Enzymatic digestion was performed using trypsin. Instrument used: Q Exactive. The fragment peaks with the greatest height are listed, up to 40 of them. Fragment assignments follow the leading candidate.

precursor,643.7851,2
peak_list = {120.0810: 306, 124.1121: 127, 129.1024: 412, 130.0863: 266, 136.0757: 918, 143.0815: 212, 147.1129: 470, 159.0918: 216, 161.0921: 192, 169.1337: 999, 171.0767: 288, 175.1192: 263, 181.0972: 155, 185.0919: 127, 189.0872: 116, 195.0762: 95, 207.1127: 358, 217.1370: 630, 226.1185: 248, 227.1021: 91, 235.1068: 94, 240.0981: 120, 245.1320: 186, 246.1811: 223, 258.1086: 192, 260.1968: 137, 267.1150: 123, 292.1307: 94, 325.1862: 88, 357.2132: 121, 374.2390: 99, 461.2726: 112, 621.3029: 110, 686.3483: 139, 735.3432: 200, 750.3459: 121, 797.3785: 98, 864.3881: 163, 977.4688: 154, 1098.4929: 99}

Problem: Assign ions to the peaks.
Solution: immonium F at 120.0810 | y1-18 at 129.1024 | y1-17 at 130.0863 | y1 at 147.1129 | a2 at 161.0921 | b2-18 at 171.0767 | b2 at 189.0872 | b3-18 at 258.1086 | y2 at 260.1968 | y3-17 at 357.2132 | y3 at 374.2390 | y4 at 461.2726 | y5 at 621.3029 | y6 at 735.3432 | y7 at 864.3881 | y9 at 1098.4929

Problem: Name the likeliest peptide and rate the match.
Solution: STSFENC(+57.02)SNLK (confident, 99%)